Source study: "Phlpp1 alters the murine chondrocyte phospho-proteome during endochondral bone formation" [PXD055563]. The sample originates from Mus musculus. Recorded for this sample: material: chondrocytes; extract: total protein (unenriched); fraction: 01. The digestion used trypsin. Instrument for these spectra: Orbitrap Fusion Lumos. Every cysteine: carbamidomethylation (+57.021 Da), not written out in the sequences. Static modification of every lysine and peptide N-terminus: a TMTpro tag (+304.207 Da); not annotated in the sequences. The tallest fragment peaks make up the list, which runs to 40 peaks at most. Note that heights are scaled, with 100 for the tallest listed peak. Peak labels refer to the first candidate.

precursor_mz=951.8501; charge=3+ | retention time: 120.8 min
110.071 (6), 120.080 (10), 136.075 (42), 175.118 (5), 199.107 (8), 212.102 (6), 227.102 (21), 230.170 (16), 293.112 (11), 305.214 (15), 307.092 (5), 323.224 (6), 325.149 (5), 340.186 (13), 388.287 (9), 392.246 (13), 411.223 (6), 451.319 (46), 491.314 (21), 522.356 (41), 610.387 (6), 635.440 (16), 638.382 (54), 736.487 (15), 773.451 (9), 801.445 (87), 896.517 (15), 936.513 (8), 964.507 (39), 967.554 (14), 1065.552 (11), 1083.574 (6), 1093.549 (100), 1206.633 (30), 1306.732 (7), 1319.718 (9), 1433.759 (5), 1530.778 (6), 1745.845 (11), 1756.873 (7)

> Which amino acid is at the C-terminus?
Lysine (K).

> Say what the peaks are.
1093.549 b6 | 801.445 b4 | 638.382 b3 | 451.319 y1 | 136.075 Imm-Y | 522.356 y2 | 964.507 b5 | 1206.633 b7 | 491.314 b2 | 227.102 internal PE | 635.440 y3 | 896.517 y5 | 305.214 tag ion | 736.487 y4 | 967.554 y6 | 392.246 b1 | 340.186 internal PEL | 293.112 internal YE | 1065.552 a6 | 120.080 Imm-F | 1319.718 b8 | 773.451 a4 | 199.107 internal PE-28 | 936.513 y14-18^2+ | 1306.732 y9 | 1756.873 b12-17 | 1530.778 b10-17 | 610.387 a3 | 212.102 internal NP | 411.223 internal PELA | 1433.759 b9

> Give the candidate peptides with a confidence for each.
SVFYYEILNNPELACTLAK
Conf.: 99%

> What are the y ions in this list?
y1, y2, y3, y4, y5, y6 and y9.

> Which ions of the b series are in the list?
b1, b2, b3, b4, b5, b6, b7, b8 and b9.

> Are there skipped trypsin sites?
Zero.